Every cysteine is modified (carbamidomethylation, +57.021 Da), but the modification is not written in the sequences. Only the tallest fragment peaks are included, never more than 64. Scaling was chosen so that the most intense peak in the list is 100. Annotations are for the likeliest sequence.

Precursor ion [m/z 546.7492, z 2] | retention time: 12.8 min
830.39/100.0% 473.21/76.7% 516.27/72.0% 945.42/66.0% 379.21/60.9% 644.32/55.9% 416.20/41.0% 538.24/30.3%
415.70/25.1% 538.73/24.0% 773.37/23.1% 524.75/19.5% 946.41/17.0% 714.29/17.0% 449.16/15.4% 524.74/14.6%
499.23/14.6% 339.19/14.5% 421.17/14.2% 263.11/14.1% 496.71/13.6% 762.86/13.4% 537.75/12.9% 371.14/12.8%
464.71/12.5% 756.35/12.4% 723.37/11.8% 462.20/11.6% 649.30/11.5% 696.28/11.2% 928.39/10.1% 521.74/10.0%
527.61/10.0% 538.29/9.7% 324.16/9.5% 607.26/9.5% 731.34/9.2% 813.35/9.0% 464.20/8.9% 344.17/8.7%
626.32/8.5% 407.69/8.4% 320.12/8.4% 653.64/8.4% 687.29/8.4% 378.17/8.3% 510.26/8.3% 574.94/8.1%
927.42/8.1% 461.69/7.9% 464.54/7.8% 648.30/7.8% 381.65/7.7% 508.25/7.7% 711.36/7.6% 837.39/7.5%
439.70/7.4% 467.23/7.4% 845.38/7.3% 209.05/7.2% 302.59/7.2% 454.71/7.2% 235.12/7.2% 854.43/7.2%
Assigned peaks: 263.11 = b2, 320.12 = b3, 379.21 = y3, 415.70 = y7++, 421.17 = a4, 449.16 = b4, 473.21 = y8++, 516.27 = y4, 537.75 = precursor-H2O++, 538.24 = precursor-NH3++, 644.32 = y5, 696.28 = b6-H2O, 714.29 = b6, 756.35 = y6-NH3, 773.37 = y6, 830.39 = y7, 927.42 = y8-H2O, 928.39 = y8-NH3, 945.42 = y8
Peptide candidates: {"FDGEQHGFR": "99%"}
Formula: C48H65N15O15 | Calculated mass: 1091.4785 Da | Precursor error: +4.9 ppm | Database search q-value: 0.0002 | Precursor neutral mass: 1091.484 Da | Residues whose order the peaks leave open: G7-R9

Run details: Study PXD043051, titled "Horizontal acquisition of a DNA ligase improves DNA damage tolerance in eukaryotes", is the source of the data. Organism(s): Adineta vaga. Recorded for this sample: material: whole animal soluble protein extract. The peptides come from proteins digested with trypsin. Data were collected on timsTOF Pro.